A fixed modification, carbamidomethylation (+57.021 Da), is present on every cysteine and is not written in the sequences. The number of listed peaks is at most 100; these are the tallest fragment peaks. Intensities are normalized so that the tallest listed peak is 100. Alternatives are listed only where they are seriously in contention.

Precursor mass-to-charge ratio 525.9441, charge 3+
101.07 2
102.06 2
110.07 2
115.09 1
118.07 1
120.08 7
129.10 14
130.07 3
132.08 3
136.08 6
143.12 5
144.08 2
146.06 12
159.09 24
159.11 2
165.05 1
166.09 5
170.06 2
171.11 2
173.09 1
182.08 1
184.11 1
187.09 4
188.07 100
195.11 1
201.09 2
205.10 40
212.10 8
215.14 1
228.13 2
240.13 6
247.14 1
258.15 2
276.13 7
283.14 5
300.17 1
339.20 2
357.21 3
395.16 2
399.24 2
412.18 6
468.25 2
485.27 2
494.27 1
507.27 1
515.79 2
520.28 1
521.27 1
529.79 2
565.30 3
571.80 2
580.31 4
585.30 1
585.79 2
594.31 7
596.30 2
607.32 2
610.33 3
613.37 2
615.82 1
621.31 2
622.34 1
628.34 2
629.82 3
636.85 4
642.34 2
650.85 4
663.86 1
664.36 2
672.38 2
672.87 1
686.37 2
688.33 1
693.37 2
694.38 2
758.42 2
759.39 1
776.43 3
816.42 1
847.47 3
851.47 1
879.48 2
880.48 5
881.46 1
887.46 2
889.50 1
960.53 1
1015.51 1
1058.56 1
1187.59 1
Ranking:
1) KEVQKYPNAELAW	confident, 99%
Chemical formula: C73H110N18O21
Calculated mass: 1574.8093 Da
Cleavages seen: 10 of 12
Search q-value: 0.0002
Protein's organism: Homo sapiens
Measured neutral mass: 1574.810 Da
Order not shown by the fragments: K1-E2, P7-N8
Peak labels: 205.10: y1; 276.13: y2; 258.15: b2; 357.21: b3; 485.27: b4; 613.37: b5; 776.43: b6; 494.27: b8^2+; 1058.56: b9; 529.79: b9^2+; 1187.59: b10; 594.31: b10^2+; 650.85: b11^2+; 686.37: b12^2+; 187.09: y1-H2O; 240.13: b2-H2O; 339.20: b3-H2O; 468.25: b4-NH3; 758.42: b6-H2O; 521.27: b9-NH3^2+; 585.30: b10-H2O^2+; 585.79: b10-NH3^2+; 642.34: b11-NH3^2+; 283.14: internal PNA; 412.18: internal PNAE; 596.30: internal PNAELA; 101.07: Imm-Q; 102.06: Imm-E; 136.08: Imm-Y; 159.09: Imm-W

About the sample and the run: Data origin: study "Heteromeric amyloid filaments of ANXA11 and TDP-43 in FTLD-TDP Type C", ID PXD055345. The sample was prepared from Homo sapiens. Sample details: material: prefrontal cortex, sarkosyl-insoluble filament extract; clinical group: FTLD-TDP type C; extract: sarkosyl-insoluble, chymotrypsin digest; fraction: 3. Proteins were proteolysed with chymotrypsin. Precursors were fragmented using HCD; instrument: Q Exactive Plus.